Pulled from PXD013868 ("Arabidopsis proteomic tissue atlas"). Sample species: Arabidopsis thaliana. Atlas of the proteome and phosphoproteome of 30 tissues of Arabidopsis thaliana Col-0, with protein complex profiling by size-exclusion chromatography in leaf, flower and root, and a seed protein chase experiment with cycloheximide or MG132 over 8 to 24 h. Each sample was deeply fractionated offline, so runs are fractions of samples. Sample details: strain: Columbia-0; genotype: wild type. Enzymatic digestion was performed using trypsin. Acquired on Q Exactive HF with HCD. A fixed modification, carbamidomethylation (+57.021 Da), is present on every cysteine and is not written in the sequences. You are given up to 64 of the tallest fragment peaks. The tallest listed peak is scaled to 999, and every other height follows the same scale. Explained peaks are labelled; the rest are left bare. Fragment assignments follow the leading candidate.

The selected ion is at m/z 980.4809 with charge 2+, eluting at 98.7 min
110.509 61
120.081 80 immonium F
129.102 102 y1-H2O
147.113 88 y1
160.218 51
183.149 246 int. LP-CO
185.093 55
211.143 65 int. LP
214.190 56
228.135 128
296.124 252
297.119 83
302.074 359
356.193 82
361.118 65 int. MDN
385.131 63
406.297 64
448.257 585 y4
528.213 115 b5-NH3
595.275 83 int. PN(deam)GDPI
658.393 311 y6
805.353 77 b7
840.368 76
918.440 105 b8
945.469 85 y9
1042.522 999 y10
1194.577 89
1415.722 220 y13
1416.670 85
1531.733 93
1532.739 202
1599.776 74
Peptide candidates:
  LAMDNPYLPN(deam)GDPIPGFK (0.85)
Bonds covered: 7 of 17